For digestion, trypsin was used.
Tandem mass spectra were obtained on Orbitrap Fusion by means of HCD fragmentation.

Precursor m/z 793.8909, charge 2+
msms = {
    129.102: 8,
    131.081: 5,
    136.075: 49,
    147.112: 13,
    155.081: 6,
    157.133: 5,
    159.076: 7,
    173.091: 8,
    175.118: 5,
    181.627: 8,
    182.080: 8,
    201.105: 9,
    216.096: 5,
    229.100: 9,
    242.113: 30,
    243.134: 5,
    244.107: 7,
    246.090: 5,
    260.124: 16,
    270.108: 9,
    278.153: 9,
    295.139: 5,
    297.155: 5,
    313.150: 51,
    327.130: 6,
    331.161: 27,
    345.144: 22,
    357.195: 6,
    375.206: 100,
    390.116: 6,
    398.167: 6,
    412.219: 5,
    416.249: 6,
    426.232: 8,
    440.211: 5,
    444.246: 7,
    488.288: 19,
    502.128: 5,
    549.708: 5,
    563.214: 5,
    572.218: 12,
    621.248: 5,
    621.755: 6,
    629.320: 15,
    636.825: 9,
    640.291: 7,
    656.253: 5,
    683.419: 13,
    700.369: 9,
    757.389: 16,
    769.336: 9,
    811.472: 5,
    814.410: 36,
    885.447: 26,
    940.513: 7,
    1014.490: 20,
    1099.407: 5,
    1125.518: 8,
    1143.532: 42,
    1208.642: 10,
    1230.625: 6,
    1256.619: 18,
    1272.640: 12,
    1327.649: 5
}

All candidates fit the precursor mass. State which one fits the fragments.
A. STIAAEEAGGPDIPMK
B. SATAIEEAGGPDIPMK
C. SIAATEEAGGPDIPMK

Answer: B (SATAIEEAGGPDIPMK). Matches (b and y ions) = 11 for A, 16 for B and 11 for C.

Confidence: almost certain
Ions assigned:
ion	m/z
y1-H2O	129.102
a2	131.081
y1	147.112
internal-GP	155.081
b2	159.076
internal-AT	173.091
internal-PM-CO	201.105
internal-PM	229.100
b3-H2O	242.113
internal-IE	243.134
b3	260.124
internal-GPD	270.108
y2	278.153
b4-H2O	313.150
internal-GGPD	327.130
b4	331.161
y3-H2O	357.195
y3	375.206
a5	416.249
b5-H2O	426.232
b5	444.246
y4	488.288
y6	700.369
y7	757.389
y8	814.410
y9	885.447
y10	1014.490
y11-H2O	1125.518
y11	1143.532
y12	1256.619
y13	1327.649